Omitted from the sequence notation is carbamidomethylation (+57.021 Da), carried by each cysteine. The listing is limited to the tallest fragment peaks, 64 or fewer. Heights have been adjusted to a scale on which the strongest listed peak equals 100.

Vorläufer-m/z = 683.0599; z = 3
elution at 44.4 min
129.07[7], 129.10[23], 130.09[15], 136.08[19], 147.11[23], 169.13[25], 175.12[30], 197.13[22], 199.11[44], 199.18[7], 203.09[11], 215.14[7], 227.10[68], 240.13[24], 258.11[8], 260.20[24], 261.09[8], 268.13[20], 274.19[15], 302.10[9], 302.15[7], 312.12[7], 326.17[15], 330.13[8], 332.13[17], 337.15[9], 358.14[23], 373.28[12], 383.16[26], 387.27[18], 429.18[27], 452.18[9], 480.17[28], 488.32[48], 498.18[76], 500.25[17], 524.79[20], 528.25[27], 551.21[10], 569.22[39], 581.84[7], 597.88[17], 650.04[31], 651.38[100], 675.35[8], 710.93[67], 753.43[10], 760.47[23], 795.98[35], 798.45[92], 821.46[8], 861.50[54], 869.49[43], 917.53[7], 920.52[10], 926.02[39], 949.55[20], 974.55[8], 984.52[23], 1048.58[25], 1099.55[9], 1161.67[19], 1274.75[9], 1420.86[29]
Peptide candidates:
* VPEMAVPEVRLPEVQLLK (confidence 99%)
Theoretical neutral mass: 2046.1547 Da | Error: +1.5 ppm | Matched intensity: 38% | Backbone bonds with an ion: 10 of 17 | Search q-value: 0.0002 | Protein: Periaxin (PRX, Q9BXM0) | Organism: Homo sapiens | Measured neutral mass: 2046.158 Da | Residues whose order the peaks leave open: P7-E8, V9-Q15
Peak assignments: y_1-H2O+ at 129.10, y_1-NH3+ at 130.09, y_1+ at 147.11, a_2+ at 169.13, b_2+ at 197.13, y_2+ at 260.20, internal MAV at 302.15, b_3+ at 326.17, internal EMA at 332.13, internal PEM at 358.14, y_3+ at 373.28, internal PEMA at 429.18, a_5+ at 500.25, b_5+ at 528.25, y_10++ at 597.88, y_17+++ at 650.04, y_12++ at 710.93, y_13++ at 760.47, y_14++ at 795.98, y_15++ at 861.50, y_16++ at 926.02, y_17++ at 974.55, y_12+ at 1420.86

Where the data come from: The sample analysed here came from Homo sapiens. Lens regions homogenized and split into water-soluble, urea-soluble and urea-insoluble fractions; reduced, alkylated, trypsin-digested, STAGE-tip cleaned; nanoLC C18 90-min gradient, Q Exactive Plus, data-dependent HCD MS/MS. Recorded for this sample: material: lens fiber cells; extract: urea-insoluble fraction. Protease for the digest: trypsin. Peptide fragmentation: HCD.